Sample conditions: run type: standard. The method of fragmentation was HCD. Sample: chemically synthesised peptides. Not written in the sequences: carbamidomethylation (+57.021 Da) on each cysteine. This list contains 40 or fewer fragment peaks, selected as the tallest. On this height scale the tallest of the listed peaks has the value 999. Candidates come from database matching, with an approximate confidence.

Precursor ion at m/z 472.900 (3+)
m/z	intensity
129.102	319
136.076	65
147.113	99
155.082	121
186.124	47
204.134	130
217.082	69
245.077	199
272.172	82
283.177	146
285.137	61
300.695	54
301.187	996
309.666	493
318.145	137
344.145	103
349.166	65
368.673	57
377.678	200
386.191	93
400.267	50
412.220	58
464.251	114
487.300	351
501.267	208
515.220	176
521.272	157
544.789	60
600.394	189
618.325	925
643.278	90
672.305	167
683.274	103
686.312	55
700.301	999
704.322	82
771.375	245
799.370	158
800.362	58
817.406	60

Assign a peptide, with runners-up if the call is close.
GERGDQGVPGYPGK
Confidence in the match: 0.99

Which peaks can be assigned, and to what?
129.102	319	y1-H2O
136.076	65	Imm-Y
147.113	99	y1
155.082	121	int(PG)
186.124	47	y2-H2O
204.134	130	y2
217.082	69	n/a
245.077	199	n/a
272.172	82	n/a
283.177	146	y3-H2O
285.137	61	n/a
300.695	54	n/a
301.187	996	y3
309.666	493	y6++
318.145	137	int(PGY)
344.145	103	n/a
349.166	65	n/a
368.673	57	n/a
377.678	200	n/a
386.191	93	n/a
400.267	50	n/a
412.220	58	n/a
464.251	114	y4
487.300	351	n/a
501.267	208	n/a
515.220	176	b5
521.272	157	y5
544.789	60	n/a
600.394	189	n/a
618.325	925	y6
643.278	90	b6
672.305	167	a7
683.274	103	b7-NH3
686.312	55	n/a
700.301	999	b7
704.322	82	n/a
771.375	245	a8
799.370	158	b8
800.362	58	n/a
817.406	60	n/a

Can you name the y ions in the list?
y1, y2, y3, y4, y5 and y6.